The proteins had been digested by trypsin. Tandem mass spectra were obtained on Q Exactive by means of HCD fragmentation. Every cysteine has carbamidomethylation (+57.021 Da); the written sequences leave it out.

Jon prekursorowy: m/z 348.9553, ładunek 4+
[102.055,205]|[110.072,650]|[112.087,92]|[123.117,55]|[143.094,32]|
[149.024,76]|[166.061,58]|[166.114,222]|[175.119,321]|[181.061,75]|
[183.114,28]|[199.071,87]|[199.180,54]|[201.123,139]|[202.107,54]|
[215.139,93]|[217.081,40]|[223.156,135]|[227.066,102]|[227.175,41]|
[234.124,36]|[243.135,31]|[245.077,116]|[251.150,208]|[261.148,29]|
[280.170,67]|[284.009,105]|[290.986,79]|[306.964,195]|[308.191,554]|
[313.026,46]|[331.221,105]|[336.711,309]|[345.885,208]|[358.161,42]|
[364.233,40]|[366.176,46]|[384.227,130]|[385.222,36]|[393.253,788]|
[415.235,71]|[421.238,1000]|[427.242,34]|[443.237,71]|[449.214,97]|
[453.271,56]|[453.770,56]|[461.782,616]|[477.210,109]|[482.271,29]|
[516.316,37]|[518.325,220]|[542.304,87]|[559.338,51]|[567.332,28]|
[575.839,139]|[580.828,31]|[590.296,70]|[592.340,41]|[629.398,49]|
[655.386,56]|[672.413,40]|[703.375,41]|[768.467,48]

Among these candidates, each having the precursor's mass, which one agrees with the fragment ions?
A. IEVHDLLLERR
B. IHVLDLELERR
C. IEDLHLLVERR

Candidate C: IEDLHLLVERR.

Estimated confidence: confident
Identified fragments: immonium E = 102.055, immonium H = 110.072, immonium R-NH3 = 112.087, y2(2+) = 166.114, y1 = 175.119, internal LL-CO = 199.180, a2 = 215.139, internal ED-CO = 217.081, internal LH-CO = 223.156, internal ED-H2O = 227.066, internal LL = 227.175, b2 = 243.135, internal ED = 245.077, internal LH = 251.150, y4(2+) = 280.170, y7(3+) = 308.191, y2 = 331.221, y5(2+) = 336.711, y8(3+) = 345.885, b3 = 358.161, internal LHL = 364.233, internal DLH = 366.176, y9(3+) = 384.227, internal VER = 385.222, y6(2+) = 393.253, y10(3+) = 427.242, y3-NH3 = 443.237, y7-NH3(2+) = 453.271, y7-NH3(2+) isotope = 453.770, y7(2+) = 461.782, y8(2+) = 518.325, y4-NH3 = 542.304, y9(2+) = 575.839, b5-H2O = 590.296, y5-NH3 = 655.386, y5 = 672.413, b6-H2O = 703.375, y6-NH3 = 768.467